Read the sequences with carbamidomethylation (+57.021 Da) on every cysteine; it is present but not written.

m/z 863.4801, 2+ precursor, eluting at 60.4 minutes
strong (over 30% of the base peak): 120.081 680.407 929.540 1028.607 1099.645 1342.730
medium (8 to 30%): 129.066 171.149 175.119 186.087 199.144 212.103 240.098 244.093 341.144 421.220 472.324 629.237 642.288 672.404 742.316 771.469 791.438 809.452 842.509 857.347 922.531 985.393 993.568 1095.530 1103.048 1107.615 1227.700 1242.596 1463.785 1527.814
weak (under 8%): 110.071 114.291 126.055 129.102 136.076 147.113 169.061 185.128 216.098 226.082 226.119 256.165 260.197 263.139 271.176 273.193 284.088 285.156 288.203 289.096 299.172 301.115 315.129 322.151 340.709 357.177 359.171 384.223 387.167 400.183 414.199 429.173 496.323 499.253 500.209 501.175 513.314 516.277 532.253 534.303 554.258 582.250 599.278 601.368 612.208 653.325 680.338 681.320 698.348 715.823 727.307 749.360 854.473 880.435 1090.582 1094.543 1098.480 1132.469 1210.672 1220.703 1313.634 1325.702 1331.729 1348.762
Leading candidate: VVGQDQAVSAVAEAILR (prob. 99%)
Mods: none; Chemical formula: C74H128N22O25; Calculated monoisotopic mass: 1724.9421 Da; Precursor error: +2.1 ppm; Backbone bonds with an ion: 14 of 16
Labelled peaks:
y9 929.540
y10 1028.607
y11 1099.645
y13 1342.730
y8 842.509
a2 171.149
y12 1227.700
b2 199.144
y6 672.404
y15 1527.814
int(QD) 244.093
y7 771.469
y1 175.119
y4 472.324
int(GQ) 186.087
int(GQD) 301.115
b7 698.348
int(VGQ) 285.156
int(GQDQ) 429.173
y12-NH3 1210.672
int(DQA) 315.129
int(AI) 185.128
b7-NH3 681.320
int(DQAV) 414.199
b7-H2O 680.338
int(VGQD) 400.183
y2 288.203
int(QAV) 299.172
y2-NH3 271.176
y13-NH3 1325.702
y5 601.368
b5 499.253
b3 256.165
b4 384.223
int(QD-CO) 216.098
prec-H2O++ 854.473

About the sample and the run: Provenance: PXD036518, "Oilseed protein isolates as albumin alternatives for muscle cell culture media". Conditions of this sample: organism: Brassica napus; material: rapeseed protein isolate; extract: alkaline extraction, acid precipitation, soluble at pH 7.2, ultrafiltration 3 kDa. The peptides result from digestion with trypsin. Which instrument and fragmentation? Orbitrap Exploris 480 and HCD.